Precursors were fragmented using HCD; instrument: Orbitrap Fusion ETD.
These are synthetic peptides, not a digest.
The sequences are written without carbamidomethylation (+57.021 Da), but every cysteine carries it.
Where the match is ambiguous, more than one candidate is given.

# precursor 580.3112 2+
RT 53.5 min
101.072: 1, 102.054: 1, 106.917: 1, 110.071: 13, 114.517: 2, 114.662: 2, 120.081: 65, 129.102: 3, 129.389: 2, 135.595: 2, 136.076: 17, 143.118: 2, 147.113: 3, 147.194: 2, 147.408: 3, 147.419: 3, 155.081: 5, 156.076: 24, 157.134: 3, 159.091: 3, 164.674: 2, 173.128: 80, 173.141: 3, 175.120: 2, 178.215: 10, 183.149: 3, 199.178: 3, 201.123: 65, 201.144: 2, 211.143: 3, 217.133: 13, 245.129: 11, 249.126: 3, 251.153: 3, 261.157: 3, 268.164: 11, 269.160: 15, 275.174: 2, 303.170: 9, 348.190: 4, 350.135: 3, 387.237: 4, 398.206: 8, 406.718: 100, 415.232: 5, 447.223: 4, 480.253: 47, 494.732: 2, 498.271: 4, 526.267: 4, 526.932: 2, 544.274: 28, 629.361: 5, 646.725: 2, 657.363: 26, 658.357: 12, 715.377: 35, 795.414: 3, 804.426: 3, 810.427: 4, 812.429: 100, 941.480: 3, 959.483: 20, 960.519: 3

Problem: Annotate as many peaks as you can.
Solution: imm(E) 102.05, imm(H) 110.07, imm(F) 120.08, internal PG 155.08, y(1) 156.08, a(2) 173.13, b(2) 201.12, internal FP-CO 217.13, internal FP 245.13, y(2)-H2O 251.15, internal IF 261.16, internal PGL 268.16, y(2) 269.16, b(3) 348.19, y(3) 398.21, y(7)++ 406.72, internal IFPG 415.23, internal GLFE 447.22, y(8)++ 480.25, internal PGLFE 544.27, internal PGLFEI 657.36, y(5) 658.36, y(6) 715.38, y(7) 812.43, y(8)-H2O 941.48

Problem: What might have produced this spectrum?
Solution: SIFPGLFEIH
Confidence: 99%
Close rivals: -

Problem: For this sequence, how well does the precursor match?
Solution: Calc. m/z 580.3109, error +0.4 ppm.

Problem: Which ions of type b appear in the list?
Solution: b2 and b3.